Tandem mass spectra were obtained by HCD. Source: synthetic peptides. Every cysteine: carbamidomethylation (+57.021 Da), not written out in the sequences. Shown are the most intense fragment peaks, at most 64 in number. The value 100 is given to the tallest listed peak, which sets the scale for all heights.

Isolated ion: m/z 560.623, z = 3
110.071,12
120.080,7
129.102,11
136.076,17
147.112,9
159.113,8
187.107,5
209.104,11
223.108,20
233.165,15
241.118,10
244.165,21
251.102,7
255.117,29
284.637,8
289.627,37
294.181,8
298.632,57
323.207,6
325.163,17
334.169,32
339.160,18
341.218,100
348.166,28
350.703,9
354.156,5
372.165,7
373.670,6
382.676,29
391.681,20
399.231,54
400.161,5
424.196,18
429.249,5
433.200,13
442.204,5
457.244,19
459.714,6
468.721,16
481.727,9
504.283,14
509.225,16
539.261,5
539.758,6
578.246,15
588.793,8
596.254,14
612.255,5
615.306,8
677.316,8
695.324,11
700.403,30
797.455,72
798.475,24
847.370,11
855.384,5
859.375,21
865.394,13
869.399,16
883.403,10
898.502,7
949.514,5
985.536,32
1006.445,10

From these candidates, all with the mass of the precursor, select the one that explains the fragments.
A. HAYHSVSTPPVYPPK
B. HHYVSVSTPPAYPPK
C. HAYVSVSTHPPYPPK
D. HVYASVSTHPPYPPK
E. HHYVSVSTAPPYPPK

It is A, HAYHSVSTPPVYPPK.

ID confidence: firm
Annotated peaks:
mz,ion
110.07,immonium H
129.10,y1-H2O
136.08,immonium Y
147.11,y1
159.11,int SV-CO
187.11,int SV
209.10,b2
244.17,y2
255.12,b4^2
289.63,b5-H2O^2
294.18,int PPV
298.63,b5^2
323.21,y3-H2O
339.16,b6-H2O^2
341.22,y3
348.17,b6^2
350.70,y6^2
354.16,b3-H2O
372.17,b3
382.68,b7-H2O^2
391.68,b7^2
399.23,y7^2
433.20,b8-H2O^2
442.20,b8^2
457.24,int PPVY
481.73,b9-H2O^2
504.28,y4
509.23,b4
539.26,b10^2
539.76,b10^2 iso1
578.25,b5-H2O
588.79,b11^2
596.25,b5
677.32,b6-H2O
695.32,b6
700.40,y6
797.46,y7
865.39,b8-H2O
883.40,b8
898.50,y8
985.54,y9